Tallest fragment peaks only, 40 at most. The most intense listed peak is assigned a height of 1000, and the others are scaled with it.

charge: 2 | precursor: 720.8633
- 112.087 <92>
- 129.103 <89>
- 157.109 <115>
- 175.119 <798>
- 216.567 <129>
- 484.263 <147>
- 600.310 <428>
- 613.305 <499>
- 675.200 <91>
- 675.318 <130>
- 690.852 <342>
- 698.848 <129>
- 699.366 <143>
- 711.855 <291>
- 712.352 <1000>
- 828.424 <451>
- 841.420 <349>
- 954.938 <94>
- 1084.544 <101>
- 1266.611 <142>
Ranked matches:
* RAEKDLDEATHR - 90%
Chemical formula: C58H97N21O22 | Monoisotopic mass: 1439.7117 Da | Error: +0.2 ppm | Source protein: Ribosome-recycling factor (frr, Q0RDQ6) | Organism: Frankia alni | Precursor neutral mass: 1439.712 Da | Order not shown by the fragments: R1-E3, K4-D5, L6-D7, A9-H11
Annotation:
- 112.087 <92> [Imm-R-NH3]
- 129.103 <89> [?]
- 157.109 <115> [y1-H2O]
- 175.119 <798> [y1]
- 216.567 <129> [?]
- 484.263 <147> [y4]
- 600.310 <428> [b5]
- 613.305 <499> [y5]
- 675.200 <91> [?]
- 675.318 <130> [?]
- 690.852 <342> [?]
- 698.848 <129> [?]
- 699.366 <143> [?]
- 711.855 <291> [p-H2O^2+]
- 712.352 <1000> [p-NH3^2+]
- 828.424 <451> [b7]
- 841.420 <349> [y7]
- 954.938 <94> [?]
- 1084.544 <101> [y9]
- 1266.611 <142> [b11]

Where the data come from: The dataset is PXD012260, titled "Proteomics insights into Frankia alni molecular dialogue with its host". Sample organism: Frankia alni ACN14a. The sample: strain: ACN14a. The proteins were cleaved with trypsin. Source instrument: Q Exactive.